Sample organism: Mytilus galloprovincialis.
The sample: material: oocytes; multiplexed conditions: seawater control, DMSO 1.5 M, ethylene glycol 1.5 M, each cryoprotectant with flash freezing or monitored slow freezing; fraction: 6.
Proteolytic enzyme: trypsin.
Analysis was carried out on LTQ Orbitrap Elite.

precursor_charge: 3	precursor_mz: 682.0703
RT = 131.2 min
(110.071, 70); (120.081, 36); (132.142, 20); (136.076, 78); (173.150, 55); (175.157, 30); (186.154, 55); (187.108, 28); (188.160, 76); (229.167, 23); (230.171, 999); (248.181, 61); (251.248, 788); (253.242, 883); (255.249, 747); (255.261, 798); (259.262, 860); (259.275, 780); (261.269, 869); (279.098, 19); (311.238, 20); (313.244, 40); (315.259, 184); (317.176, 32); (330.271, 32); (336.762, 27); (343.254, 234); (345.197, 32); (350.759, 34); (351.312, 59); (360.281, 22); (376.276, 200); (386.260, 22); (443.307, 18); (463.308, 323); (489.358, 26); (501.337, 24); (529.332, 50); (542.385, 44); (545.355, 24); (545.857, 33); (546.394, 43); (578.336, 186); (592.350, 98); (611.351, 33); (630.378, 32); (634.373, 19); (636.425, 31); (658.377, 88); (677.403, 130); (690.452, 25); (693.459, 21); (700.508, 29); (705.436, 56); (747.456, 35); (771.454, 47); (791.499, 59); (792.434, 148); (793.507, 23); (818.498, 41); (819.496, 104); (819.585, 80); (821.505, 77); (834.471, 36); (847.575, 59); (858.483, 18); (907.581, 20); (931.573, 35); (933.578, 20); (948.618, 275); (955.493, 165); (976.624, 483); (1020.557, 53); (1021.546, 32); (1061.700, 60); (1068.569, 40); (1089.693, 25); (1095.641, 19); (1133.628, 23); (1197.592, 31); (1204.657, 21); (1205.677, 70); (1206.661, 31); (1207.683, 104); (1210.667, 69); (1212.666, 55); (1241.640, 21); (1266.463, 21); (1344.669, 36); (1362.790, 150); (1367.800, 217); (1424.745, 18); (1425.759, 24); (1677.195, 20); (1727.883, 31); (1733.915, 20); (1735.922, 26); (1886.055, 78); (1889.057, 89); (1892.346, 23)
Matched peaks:
- Imm-F, 120.081
- Imm-Y, 136.076
- tag ion, 230.171
- a1, 315.259
- b1, 343.254
- b2++, 350.759
- y1, 376.276
- y2, 463.308
- b5++, 545.355
- y3, 578.336
- int K(+229.16)FE, 634.373
- y4, 677.403
- b2, 700.508
- int K(+229.16)FEI, 747.456
- y5, 792.434
- a3, 819.585
- b3, 847.575
- y6, 955.493
- b4, 976.624
- y7, 1068.569
- b5, 1089.693
- y9, 1344.669
- b7, 1367.800
Sequence: (+229.16)-LK(+229.16)FEIYDVDSK(+229.16) - 0.99
Monoisotopic mass: 2043.1861 Da
Precursor mass error: +1.5 ppm
Intensity explained: 30%
Bonds covered: 10 of 10
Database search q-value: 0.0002
Protein: C2 domain-containing protein (MGAL_10B045130, A0A8B6EBS6)
Location: 85-95
Taxon: Mytilus galloprovincialis
Precursor neutral mass: 2043.189 Da